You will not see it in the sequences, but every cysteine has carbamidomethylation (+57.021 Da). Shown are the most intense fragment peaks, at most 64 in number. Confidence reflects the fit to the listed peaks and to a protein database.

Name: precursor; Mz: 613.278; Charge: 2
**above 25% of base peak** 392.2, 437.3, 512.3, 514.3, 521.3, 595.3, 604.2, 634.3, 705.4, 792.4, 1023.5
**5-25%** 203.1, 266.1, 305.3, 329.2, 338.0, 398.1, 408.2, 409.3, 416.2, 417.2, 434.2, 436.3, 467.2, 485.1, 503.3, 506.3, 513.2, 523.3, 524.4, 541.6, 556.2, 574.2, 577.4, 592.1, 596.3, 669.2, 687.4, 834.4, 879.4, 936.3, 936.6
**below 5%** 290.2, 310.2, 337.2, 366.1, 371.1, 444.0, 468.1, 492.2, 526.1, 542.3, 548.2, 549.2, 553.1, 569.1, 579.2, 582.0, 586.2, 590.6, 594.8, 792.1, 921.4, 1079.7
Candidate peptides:
  SDSGSSAIESGTK (confidence 0.99)
Modifications: none; Theoretical neutral mass: 1224.5470 Da; Bond coverage: 9 of 12; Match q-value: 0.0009; Source protein: Uncharacterized protein (AB1Y20_017967, A0AB34JM48); Termini: one end was not made by the enzyme
Annotation: prec-H2O++ = 604.2; y5+ = 521.3; y7+ = 705.4; y6+ = 634.3; y11++ = 512.3; y8+ = 792.4; y4+ = 392.2; y11+ = 1023.5; y5-H2O+ or y11-H2O++ = 503.3; y9+ = 879.4; b5-H2O+ = 416.2; y7-H2O+ or b8-H2O+ = 687.4; b7+ = 592.1; y10+ = 936.6; b5+ = 434.2; b4-H2O+ = 329.2; b7-H2O+ = 574.2; b9+ = 834.4; b2+ = 203.1; y3+ = 305.3; b3+ = 290.2; b10+ = 921.4

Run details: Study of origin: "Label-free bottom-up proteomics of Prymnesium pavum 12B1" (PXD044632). The sample was sourced from Prymnesium parvum. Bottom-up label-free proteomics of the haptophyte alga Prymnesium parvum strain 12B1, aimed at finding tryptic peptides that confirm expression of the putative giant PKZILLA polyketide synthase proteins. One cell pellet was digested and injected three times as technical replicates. Experimental condition: strain: 12B1; material: lyophilized cell pellet; extract: tryptic peptides (urea/SDS lysate). Protein digestion was performed with trypsin. Fragmentation was carried out by CID, with Orbitrap Fusion as the instrument. Fragment m/z values are accurate only to about 0.5.